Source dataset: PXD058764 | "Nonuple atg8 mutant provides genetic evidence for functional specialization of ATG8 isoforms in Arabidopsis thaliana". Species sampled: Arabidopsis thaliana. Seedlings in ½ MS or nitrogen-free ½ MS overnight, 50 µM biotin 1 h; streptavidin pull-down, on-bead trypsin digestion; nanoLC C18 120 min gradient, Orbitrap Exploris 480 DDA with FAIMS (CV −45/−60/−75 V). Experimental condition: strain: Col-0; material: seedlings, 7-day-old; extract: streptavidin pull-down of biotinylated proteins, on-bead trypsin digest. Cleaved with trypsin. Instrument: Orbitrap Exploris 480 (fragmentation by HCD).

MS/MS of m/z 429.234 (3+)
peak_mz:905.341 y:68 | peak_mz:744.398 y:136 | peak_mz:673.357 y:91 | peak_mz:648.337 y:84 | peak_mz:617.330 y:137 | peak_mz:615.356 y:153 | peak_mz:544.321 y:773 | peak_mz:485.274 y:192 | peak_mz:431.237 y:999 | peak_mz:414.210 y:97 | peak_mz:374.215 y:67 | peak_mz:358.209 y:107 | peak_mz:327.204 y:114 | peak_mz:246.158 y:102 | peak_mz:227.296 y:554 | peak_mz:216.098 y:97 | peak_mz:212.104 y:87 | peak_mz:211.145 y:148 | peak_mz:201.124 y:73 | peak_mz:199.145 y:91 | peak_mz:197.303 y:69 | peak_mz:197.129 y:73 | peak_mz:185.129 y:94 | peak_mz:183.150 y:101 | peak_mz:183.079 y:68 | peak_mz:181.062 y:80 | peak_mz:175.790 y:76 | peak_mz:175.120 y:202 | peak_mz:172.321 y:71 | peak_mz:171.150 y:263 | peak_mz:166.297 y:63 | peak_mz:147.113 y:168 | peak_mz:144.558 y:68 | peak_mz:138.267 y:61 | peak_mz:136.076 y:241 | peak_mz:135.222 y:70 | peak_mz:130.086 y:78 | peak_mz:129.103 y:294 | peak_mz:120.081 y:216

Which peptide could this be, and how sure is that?
VVQTNEALGQAR
Reliability: 99%

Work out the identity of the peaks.
175.120 [y(1)]; 246.158 [y(2)]; 374.215 [y(3)]; 431.237 [y(4)]; 544.321 [y(5)]; 615.356 [y(6)]; 744.398 [y(7)]; 199.145 [b(2)]; 327.204 [b(3)]; 414.210 [y(4)-17]; 171.150 [a(2)]; 185.129 [int. AL]; 216.098 [int. TN]

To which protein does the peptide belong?
N-terminal acetyltransferase A complex auxiliary subunit NAA15 (NAA15, Q8VZM1), residues 795 to 806; the same sequence is also encoded elsewhere (other genes: 2).

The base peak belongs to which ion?
The annotation at m/z 431.237 is y(4), which stands for the last 4 residues (GQAR), charge 1+.

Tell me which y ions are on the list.
y1, y2, y3, y4, y5, y6 and y7.

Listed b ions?
b2 and b3.